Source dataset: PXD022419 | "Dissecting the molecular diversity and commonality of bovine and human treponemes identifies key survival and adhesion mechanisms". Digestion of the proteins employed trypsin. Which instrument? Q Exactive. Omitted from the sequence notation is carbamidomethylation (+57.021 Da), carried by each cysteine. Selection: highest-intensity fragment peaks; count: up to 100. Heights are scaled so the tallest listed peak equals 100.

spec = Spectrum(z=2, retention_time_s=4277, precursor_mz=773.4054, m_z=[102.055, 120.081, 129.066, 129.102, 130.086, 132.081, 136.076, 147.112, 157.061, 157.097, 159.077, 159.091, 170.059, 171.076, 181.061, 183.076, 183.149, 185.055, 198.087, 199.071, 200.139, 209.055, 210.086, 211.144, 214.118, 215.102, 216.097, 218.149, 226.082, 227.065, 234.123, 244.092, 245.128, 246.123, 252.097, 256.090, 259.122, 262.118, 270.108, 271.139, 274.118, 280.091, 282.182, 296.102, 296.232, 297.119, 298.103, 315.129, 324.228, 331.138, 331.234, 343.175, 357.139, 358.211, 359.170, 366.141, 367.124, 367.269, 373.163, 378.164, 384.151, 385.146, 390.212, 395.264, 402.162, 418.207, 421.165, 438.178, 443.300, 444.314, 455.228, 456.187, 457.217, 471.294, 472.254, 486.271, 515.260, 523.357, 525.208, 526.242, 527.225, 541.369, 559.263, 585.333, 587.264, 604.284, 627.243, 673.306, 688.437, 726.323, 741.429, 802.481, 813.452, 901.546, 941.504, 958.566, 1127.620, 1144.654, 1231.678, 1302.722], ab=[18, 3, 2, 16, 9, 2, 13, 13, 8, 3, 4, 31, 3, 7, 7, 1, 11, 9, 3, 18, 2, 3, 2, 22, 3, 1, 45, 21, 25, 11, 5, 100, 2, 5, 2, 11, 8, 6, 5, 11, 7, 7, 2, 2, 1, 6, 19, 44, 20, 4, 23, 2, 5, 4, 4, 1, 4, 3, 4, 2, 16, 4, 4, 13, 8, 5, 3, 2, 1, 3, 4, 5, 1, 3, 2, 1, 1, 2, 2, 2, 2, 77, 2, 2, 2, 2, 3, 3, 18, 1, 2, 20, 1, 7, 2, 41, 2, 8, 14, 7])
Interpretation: NEASWGVNFPLLAK (99%)
PTMs: none
Matched intensity: 80%
Backbone bonds with an ion: 12 of 13
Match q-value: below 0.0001
Protein match: Major surface protein (HMPREF9195_00983, A0AA87NTL4)
Neutral mass: 1544.796 Da
Order taken from the database: N1-E2
What each peak is: 102.055 -> imm. E, 120.081 -> imm. F, 129.102 -> y(1)-H2O, 130.086 -> y(1)-NH3, 147.112 -> y(1), 157.097 -> internal GV, 159.077 -> internal AS, 159.091 -> imm. W, 183.149 -> internal PL-CO, 200.139 -> y(2)-H2O, 211.144 -> internal PL, 214.118 -> internal VN, 216.097 -> a(2), 218.149 -> y(2), 226.082 -> b(2)-H2O, 227.065 -> b(2)-NH3, 234.123 -> internal NF-CO, 244.092 -> b(2), 245.128 -> internal FP, 246.123 -> internal SW-CO, 262.118 -> internal NF, 271.139 -> internal GVN, 274.118 -> internal SW, 297.119 -> b(3)-H2O, 298.103 -> b(3)-NH3, 315.129 -> b(3), 324.228 -> internal PLL, 331.138 -> internal SWG, 331.234 -> y(3), 343.175 -> internal WGV, 358.211 -> internal FPL, 359.170 -> internal NFP, 384.151 -> b(4)-H2O, 395.264 -> internal PLLA, 402.162 -> b(4), 418.207 -> internal GVNF, 444.314 -> y(4), 457.217 -> internal WGVN, 471.294 -> internal FPLL, 472.254 -> internal NFPL, 541.369 -> y(5), 627.243 -> b(6)-H2O, 688.437 -> y(6), 726.323 -> b(7)-H2O, 802.481 -> y(7), 901.546 -> y(8), 958.566 -> y(9), 1127.620 -> y(10)-NH3, 1144.654 -> y(10), 1231.678 -> y(11), 1302.722 -> y(12)